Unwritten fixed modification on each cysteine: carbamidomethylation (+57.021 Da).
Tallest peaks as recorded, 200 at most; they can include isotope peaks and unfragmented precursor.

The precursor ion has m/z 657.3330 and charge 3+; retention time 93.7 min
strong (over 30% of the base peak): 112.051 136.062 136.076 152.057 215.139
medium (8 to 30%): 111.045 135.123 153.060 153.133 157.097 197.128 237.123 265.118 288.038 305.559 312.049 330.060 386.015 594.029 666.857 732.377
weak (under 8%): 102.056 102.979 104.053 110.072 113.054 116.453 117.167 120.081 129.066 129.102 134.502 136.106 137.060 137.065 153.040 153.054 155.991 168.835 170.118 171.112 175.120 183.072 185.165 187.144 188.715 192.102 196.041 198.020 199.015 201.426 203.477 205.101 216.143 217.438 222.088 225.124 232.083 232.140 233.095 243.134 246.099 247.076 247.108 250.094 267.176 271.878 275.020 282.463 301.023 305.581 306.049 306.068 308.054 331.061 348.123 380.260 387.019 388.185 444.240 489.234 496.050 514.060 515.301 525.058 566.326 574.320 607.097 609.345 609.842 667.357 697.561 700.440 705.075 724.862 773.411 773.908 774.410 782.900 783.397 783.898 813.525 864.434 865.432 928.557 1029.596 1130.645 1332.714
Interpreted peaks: 136.08: Imm-Y, 215.14: a2, 135.12: y1-H2O, 732.38: y13++, 666.86: y12++, 153.13: y1, 700.44: y6, 243.13: b2, 267.18: y2, 1029.60: y9, 566.33: y5, 813.53: y7, 782.90: y14++, 380.26: y3, 928.56: y8, 104.05: Imm-M, 136.11: y1-NH3, 216.14: a2 isotope, 225.12: b2-H2O, 667.36: y12++ isotope, 102.06: a1, 609.35: y11++, 348.12: int TMD, 783.90: y14++ 2nd isotope, 1130.65: y10, 388.19: b3-H2O, 609.84: y11++ isotope, 1332.71: y12, 783.40: y14++ isotope, 864.43: y15++, 515.30: y9++, 489.23: b4-H2O
Candidates:
- EIYTMDSTTDIK[+6.0201]ADINK[+6.0201] | 0.99
Mods: a heavy SILAC label on K12 and a heavy SILAC label on K17 | Molecular formula: C71[13C]12H136N20O32S | Calculated mass: 1968.9753 Da | Precursor mass error: +1.0 ppm | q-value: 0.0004 | Protein match: Lysosome-associated membrane glycoprotein 1 (Lamp1, P11438) | Position in protein: 129-145 | Organism: Mus musculus

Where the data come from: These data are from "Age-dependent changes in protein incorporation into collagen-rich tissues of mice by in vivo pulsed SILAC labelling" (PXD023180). In terms of species, the sample is from Mus musculus. Peptides were generated by digestion with trypsin. The spectra were recorded with HCD fragmentation.